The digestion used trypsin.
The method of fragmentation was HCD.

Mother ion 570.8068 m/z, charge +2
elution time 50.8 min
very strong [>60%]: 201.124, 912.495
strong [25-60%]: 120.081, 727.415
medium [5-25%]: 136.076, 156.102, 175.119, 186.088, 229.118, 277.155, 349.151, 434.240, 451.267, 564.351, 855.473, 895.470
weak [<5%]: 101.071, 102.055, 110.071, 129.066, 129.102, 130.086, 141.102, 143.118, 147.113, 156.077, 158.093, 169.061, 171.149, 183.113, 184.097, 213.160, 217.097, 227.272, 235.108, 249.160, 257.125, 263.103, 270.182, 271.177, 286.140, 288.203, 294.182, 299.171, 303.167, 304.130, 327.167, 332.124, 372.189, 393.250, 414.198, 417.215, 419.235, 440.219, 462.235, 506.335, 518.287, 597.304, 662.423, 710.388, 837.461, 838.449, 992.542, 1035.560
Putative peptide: DIGQYIYLR
Confidence: fair
Could also be: DIGQYLYLR (speculative)
The I/L forms fit the peaks equally well.
Precursor neutral mass: 1139.599 Da
Peak annotations (best match):
101.07: imm. Q
136.08: imm. Y
158.09: y1-NH3
175.12: y1
186.09: int(GQ)
201.12: a2
229.12: b2
249.16: int(YI-CO)
271.18: y2-NH3
277.16: int(YI)
286.14: b3
288.20: y2
299.17: int(IGQ)
349.15: int(GQY)
414.20: b4
434.24: y3-NH3
440.22: int(YIY)
451.27: y3
462.24: int(IGQY)
564.35: y4
710.39: y5-NH3
727.42: y5
838.45: y6-NH3
855.47: y6
895.47: y7-NH3
912.50: y7